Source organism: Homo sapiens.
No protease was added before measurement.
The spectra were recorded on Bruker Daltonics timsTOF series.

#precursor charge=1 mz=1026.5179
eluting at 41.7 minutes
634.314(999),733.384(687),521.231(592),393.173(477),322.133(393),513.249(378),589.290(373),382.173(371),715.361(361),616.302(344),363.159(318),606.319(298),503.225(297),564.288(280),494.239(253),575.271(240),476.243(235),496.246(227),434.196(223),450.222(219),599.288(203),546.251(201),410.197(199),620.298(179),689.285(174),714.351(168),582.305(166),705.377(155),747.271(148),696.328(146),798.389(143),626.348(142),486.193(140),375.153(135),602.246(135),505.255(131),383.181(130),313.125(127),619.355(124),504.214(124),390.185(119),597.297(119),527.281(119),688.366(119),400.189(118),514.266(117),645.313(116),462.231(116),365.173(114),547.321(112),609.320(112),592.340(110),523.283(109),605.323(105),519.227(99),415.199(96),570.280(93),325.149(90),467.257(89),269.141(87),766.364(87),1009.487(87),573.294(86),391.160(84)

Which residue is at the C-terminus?
Phenylalanine (F)

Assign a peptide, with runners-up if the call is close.
  SAYAQIVQF | 99%

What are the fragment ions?
  634.314 b6
  733.384 b7
  521.231 b5
  393.173 b4
  322.133 b3
  715.361 b7-H2O
  616.302 b6-H2O
  363.159 int(YAQ)
  606.319 a6
  503.225 b5-H2O
  476.243 int(YAQI)
  434.196 int(AYAQ)
  705.377 y6
  688.366 y6-NH3
  365.173 a4
  1009.487 prec-NH3